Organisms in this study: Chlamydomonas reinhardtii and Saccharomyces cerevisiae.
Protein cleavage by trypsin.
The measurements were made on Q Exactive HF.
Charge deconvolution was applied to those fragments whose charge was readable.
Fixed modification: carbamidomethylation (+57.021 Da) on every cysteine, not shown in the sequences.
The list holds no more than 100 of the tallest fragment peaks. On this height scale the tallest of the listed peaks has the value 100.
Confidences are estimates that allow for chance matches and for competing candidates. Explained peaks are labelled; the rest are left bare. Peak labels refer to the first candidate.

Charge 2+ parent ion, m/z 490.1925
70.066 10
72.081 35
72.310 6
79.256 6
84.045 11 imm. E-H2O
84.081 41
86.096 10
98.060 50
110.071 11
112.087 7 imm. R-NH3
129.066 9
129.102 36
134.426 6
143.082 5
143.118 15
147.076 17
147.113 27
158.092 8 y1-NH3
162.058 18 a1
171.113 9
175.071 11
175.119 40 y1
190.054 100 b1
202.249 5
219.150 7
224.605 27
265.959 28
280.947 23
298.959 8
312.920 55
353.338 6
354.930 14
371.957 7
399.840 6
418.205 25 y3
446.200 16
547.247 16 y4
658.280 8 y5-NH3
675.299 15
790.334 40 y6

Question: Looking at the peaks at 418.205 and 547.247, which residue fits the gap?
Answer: A residue mass of 129.043, that of glutamate (E), matches the observed gap of 129.042.

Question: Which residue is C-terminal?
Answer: R = arginine.

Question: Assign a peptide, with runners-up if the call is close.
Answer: [Acetyl]-M[Oxidation]DQENER, 99%

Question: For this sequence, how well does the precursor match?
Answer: Expected m/z 490.1929; deviation -0.8 ppm.

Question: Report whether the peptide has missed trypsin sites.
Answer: Missed cleavages: none.